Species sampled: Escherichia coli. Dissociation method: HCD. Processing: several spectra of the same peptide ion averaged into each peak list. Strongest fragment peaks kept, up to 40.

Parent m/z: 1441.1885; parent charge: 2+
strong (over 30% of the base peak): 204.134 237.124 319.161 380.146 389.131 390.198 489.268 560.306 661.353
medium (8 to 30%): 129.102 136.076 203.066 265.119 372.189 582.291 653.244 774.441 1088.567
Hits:
1. TYDSADLN(deam)GGNLQTGLTAGGEALTAVAN(deam)GK (fair, 75%)
2. TYDSADLNGGN(deam)LQTGLTAGGEALTAVAN(deam)GK (speculative, 15%)
The doubt is over which residue is modified.
From protein: Flagellin (fliC, P04949); Position in protein: 377-406; Protein's organism: Escherichia coli
Interpreted peaks for the leading candidate: y1-18 129.10, imm(Y) 136.08, internal DS 203.07, y2 204.13, a2 237.12, b2 265.12, y3 319.16, y4-18 372.19, b3 380.15, internal DSAD 389.13, y4 390.20, y5 489.27, y6 560.31, b6 653.24, y7 661.35, y8 774.44, y12 1088.57